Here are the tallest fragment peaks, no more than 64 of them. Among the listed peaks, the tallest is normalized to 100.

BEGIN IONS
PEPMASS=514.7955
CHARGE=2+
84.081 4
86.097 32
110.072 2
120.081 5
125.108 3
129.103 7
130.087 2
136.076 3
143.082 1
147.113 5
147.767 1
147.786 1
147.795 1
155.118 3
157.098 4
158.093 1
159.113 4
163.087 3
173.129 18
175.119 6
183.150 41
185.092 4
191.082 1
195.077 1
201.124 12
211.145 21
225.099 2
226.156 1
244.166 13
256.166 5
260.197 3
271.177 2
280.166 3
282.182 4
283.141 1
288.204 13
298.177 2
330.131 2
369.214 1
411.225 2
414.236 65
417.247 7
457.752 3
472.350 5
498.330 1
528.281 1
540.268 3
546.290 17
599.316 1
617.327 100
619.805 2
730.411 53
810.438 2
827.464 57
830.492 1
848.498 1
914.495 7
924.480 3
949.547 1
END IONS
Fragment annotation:
175.119,y_1 +R
288.204,y_2 +L
417.247,y_3 +E
546.290,y_4 +E
617.327,y_5 +A
158.093,y_1-17
271.177,y_2-17
528.281,y_4-18
599.316,y_5-18
143.082,a_2
256.166,a_3
330.131,int. AEE
84.081,Imm-K-17
86.097,Imm-L/I
Best match: [+42.0106]-GAIKAEELR
Confidence: highly likely, 85%
Next best: other, less likely, 15%
PTMs: acetylation on the N-terminus
Precursor error: +9.9 ppm
Matched intensity: 34%
Backbone bonds with an ion: 5 of 8
Order taken from the database: G1-K4

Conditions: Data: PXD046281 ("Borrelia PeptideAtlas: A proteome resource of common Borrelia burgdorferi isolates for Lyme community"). The sample was taken from Borreliella burgdorferi. Sample details: run type: fraction series; strain: B31-5A4; extract: total proteome, high pH reversed-phase fractionation; fraction: fraction 12.